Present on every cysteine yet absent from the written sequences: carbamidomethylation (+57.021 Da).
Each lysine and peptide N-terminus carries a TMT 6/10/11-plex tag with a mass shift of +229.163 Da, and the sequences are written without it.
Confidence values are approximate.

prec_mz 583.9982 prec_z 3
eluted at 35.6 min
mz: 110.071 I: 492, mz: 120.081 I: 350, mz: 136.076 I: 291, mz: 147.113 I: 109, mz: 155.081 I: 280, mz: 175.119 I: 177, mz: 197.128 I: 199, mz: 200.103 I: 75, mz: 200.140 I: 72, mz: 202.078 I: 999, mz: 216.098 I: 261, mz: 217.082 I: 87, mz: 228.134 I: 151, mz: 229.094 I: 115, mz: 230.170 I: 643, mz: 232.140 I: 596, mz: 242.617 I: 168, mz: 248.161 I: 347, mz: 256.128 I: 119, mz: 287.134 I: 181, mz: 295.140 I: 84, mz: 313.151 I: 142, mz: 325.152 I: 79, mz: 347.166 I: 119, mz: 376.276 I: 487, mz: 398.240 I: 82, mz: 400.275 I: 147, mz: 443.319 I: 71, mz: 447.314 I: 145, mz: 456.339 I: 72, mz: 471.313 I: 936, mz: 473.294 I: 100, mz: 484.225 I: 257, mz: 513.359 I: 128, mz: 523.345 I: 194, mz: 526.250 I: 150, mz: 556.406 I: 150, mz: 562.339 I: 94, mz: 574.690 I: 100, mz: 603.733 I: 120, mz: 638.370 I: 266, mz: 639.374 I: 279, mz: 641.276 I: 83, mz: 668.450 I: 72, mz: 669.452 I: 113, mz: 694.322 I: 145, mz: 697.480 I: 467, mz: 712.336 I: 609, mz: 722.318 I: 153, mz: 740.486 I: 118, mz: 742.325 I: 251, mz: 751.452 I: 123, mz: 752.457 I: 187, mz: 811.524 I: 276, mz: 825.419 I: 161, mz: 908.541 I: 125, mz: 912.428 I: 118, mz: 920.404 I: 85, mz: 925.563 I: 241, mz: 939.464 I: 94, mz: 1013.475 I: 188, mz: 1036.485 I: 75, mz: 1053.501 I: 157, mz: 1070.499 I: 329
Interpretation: GLAILNNIEVHDGR
Probability correct: 0.99
Alternative assignments: -
PTMs: only the fixed ones
Formula: C73[13C]4H129N22[15N]O23
Theoretical neutral mass: 1748.9736 Da
Precursor error: -0.5 ppm
Intensity explained: 42%
Backbone bonds with an ion: 10 of 13
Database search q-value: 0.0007
Measured neutral mass: 1748.973 Da
Residues whose order the peaks leave open: G1-L2, E9-V10
Fragment matches: {"imm. H": 110.071, "y(1)": 175.119, "intact tag": 230.170, "y(2)": 232.140, "y(4)(2+)": 242.617, "y(3)": 347.166, "b(2)": 400.275, "a(3)": 443.319, "b(3)": 471.313, "y(4)": 484.225, "y(6)-H2O": 694.322, "b(5)": 697.480, "y(6)": 712.336, "b(6)": 811.524, "y(7)": 825.419, "b(7)-NH3": 908.541, "b(7)": 925.563, "y(8)": 939.464, "y(9)-NH3": 1036.485, "y(9)": 1053.501}

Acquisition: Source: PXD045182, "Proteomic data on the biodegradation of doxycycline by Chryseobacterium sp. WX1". Material from Chryseobacterium sp. P567 was analysed. Sample details: strain: WX1; material: cells; time: 24 h; medium: doxycycline degradation medium. Digested with trypsin. Fragmentation was carried out by HCD, with Orbitrap Exploris 480 as the instrument.